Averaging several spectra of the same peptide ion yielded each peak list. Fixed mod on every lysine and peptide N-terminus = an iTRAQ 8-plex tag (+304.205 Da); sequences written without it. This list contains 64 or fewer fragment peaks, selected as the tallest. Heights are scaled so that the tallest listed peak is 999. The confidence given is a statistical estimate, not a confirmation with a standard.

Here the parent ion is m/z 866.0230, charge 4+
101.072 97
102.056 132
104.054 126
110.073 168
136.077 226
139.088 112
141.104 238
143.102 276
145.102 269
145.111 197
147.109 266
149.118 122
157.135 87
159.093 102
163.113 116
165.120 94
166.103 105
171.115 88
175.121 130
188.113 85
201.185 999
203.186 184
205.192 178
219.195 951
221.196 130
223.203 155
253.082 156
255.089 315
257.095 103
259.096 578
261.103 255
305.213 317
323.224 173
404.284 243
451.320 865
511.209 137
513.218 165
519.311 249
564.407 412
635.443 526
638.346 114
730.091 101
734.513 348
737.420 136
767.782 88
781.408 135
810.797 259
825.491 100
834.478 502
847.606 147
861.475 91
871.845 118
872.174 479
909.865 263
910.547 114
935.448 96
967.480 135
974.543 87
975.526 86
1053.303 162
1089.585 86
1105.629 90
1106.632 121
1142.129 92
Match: VDFDADKLKENLEALLVALK
Conf.: near certain, 99%
Not ruled out: nothing close
Calculated monoisotopic mass: 3460.0627 Da
Intensity explained: 37%
Bond coverage: 13 of 19
Protein match: Large ribosomal subunit protein uL1 (rplA, P0A7L0)
Protein positions: 178-197
Residues the ladder does not order: F3-D4, A5-D6, K7-N11
What each peak is: Imm-E = 102.056, cleaved tag = 305.213, b1 = 404.284, y1 = 451.320, b2 = 519.311, y2 = 564.407, y3 = 635.443, b11+++ = 730.091, y4 = 734.513, b12+++ = 767.782, b4 = 781.408, b13+++ = 810.797, b14+++ = 834.478, y5 = 847.606, b15+++ = 872.174, b16+++ = 909.865, b6 = 967.480

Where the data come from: Source organism: Escherichia coli. Which fragmentation method? HCD.